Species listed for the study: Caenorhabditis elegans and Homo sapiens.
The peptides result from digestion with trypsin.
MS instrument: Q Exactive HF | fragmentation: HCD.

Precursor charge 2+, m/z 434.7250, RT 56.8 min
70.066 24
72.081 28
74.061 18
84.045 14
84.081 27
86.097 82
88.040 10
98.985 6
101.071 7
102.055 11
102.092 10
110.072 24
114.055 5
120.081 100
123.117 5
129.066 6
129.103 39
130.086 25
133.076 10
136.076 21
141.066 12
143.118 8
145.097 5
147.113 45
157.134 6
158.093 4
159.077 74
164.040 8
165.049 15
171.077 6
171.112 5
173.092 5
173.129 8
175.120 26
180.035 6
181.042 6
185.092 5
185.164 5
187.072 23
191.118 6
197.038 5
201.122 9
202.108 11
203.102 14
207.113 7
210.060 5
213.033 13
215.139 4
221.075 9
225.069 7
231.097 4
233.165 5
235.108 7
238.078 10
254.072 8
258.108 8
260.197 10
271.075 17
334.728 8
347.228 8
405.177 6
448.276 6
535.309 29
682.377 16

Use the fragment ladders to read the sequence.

Precursor: m/z 434.7250; charge: 2+; neutral mass: 867.435 Da.

In the y series, reading runs from the C-terminus and begins at water plus a proton (19.018):
y1 147.113: +128.095 = K
y2 260.197: +113.084 = L/I
y3 347.228: +87.031 = S
y4 448.276: +101.048 = T
y5 535.309: +87.033 = S
y6 682.377: +147.068 = F
Interval from the last y ion to the full peptide (MH+): 186.07 = a gap (could be W, or A + D, or E + G, in either order)

These steps get as far as [186.07]FSTSLK, leaving the gaps open. Any L could be I.

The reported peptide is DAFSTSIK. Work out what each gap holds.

DA accounts for the 186.07 gap (calc. 186.064).
Its calculated mass is 867.434 Da, and the precursor gives 867.435.

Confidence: 0.99
What each peak is: 120.081 (imm F) | 86.097 (imm L/I) | 159.077 (a2) | 147.113 (y1) | 129.103 (y1-H2O) | 535.309 (y5) | 84.081 (imm K-NH3) | 130.086 (y1-NH3) | 187.072 (b2) | 74.061 (imm T) | 682.377 (y6) | 260.197 (y2) | 88.040 (a1) | 201.122 (int(SI)) | 173.129 (int(SI-CO)) | 347.228 (y3) | 207.113 (int(FS-CO)) | 235.108 (int(FS)) | 448.276 (y4)